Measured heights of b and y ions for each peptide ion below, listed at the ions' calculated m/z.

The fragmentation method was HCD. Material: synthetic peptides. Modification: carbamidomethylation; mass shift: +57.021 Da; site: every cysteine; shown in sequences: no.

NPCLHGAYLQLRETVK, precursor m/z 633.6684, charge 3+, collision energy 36
147.113 69 y1
212.103 16 b2
246.181 10 y2
347.229 5 y3
372.134 27 b3
476.271 4 y4
485.218 5 b4
493.803 3 y8++
575.335 9 y9++
610.854 5 y10++
632.373 16 y5
639.364 40 y11++
707.894 100 y12++
745.457 26 y6
750.335 4 b7
764.436 37 y13++
827.412 10 b14++
844.451 23 y14++
873.515 37 y7
892.977 5 y15++
913.398 4 b8
986.599 30 y8
1149.663 28 y9
1220.700 21 y10
1277.721 50 y11

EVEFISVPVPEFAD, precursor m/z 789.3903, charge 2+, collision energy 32
134.045 8 y1
205.082 19 y2
229.118 17 b2
352.150 14 y3
358.161 28 b3
481.193 2 y4
505.229 19 b4
578.246 100 y5
618.313 8 b5
677.314 4 y6
705.345 7 b6
774.367 20 y7
804.414 2 b7
873.435 3 y8

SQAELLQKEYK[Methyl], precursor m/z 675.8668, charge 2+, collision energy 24
161.128 11 y1
216.098 46 b2
287.135 18 b3
324.192 100 y2
416.178 18 b4
453.234 7 y3
529.262 11 b5
532.803 6 y8++
568.322 46 y9++
581.329 10 y4
632.351 8 y10++
642.346 8 b6
709.388 19 y5
770.404 6 b7
822.472 35 y6
935.556 30 y7
1027.542 81 b9
1064.599 21 y8
1135.636 43 y9
1190.605 11 b10

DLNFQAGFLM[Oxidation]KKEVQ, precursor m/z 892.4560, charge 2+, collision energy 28
147.076 32 y1
229.118 45 b2
246.145 21 y2
343.161 100 b3
375.187 5 y3
490.230 47 b4
503.282 23 y4
548.297 3 y9++
583.816 9 y10++
618.288 16 b5
631.377 23 y5
647.845 14 y11++
689.325 21 b6
705.366 16 b12++
721.379 40 y12++
769.887 68 b13++
778.413 63 y6
819.421 74 b14++
834.943 25 y14++
891.497 21 y7
893.415 10 b8
1006.499 6 b9
1038.565 11 y8
1095.587 44 y9
1166.624 47 y10
1281.630 3 b11
1294.682 16 y11
1409.725 7 b12
1441.751 6 y12

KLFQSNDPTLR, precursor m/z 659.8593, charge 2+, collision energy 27
175.119 13 y1
242.186 9 b2
288.203 3 y2
389.255 6 b3
465.738 1 b8++
486.303 100 y4
517.313 3 b4
539.270 5 y9++
595.812 2 y10++
601.330 4 y5
604.345 2 b5
715.373 6 y6
802.405 31 y7
833.415 62 b7
930.468 25 b8
1077.532 61 y9
1144.600 4 b10
1190.616 26 y10